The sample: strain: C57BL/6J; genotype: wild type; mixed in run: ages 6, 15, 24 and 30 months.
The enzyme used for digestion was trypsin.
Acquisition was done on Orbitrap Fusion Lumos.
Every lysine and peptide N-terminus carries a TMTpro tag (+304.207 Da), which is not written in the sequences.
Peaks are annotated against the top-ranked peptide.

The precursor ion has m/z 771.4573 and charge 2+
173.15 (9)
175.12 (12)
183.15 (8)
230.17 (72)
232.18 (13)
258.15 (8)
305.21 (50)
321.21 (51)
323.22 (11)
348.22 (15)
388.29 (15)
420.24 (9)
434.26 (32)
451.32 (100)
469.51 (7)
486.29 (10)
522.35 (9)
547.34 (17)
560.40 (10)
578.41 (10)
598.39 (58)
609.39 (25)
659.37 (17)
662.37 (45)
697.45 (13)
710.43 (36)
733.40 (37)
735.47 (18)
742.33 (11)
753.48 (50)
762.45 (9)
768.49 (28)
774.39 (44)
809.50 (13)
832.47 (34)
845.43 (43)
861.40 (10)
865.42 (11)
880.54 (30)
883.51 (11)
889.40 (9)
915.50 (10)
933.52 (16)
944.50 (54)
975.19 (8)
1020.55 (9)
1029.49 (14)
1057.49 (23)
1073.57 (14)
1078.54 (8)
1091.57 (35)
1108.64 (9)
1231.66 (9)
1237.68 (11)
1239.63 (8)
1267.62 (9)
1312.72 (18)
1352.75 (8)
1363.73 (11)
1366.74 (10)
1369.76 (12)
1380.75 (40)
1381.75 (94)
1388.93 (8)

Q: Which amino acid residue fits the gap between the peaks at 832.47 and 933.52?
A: gap=101.05; residue=threonine (T); residue mass=101.05

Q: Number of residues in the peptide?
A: 9 residues in total.

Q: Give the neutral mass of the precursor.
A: Mass (neutral) 1540.900 Da, computed as (m/z − 1.00728) × 2.

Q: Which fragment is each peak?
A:
ion	m/z
y1	451.32
y2	522.35
y3	609.39
y4	710.43
y5	809.50
y6	880.54
y8	1108.64
b1	434.26
b2	547.34
b3	662.37
b4	733.40
b5	832.47
b6	933.52
b7	1020.55
b6-H2O	915.50
b8-H2O	1073.57
parent-H2O^2+	762.45
cleaved tag	305.21

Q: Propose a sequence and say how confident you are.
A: ELDAVTSAK, probability 99%

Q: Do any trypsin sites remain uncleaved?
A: No missed cleavages.